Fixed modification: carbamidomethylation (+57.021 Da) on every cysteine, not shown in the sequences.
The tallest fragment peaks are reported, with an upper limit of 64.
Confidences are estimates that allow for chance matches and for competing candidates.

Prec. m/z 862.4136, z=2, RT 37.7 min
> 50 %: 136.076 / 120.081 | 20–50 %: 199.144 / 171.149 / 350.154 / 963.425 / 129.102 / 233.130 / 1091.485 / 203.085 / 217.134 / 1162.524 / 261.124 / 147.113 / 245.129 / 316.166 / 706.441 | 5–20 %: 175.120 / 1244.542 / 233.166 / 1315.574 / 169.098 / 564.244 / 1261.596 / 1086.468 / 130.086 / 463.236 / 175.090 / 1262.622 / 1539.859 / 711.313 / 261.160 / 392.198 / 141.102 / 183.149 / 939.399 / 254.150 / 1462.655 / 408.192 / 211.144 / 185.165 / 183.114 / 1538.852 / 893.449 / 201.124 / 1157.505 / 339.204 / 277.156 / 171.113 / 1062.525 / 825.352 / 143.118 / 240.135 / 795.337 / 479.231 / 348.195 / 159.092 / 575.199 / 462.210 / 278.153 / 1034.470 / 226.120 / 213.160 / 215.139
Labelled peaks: 147.113 = y1; 795.337 = y6; 963.425 = y8; 1034.470 = y9; 1091.485 = y10; 1162.524 = y11; 1261.596 = y12; 203.085 = b2; 350.154 = b3; 463.236 = b4; 129.102 = y1-H2O; 130.086 = y1-NH3; 175.090 = a2; 226.120 = internal GAP; 240.135 = internal APA; 392.198 = internal MFI; 575.199 = internal PACMD; 120.081 = imm F
Match: AMFIVAGAPACMDELK (99%)
Mods: only the fixed ones | Formula: C75H122N18O22S3 | Error: -1.0 ppm | Share of listed intensity explained: 36% | Bonds covered: 9 of 15 | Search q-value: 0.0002 | Order not shown by the fragments: A1-M2, P9-A10, C11-L15

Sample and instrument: Protein digestion was performed with trypsin. Setup: Q Exactive HF, HCD.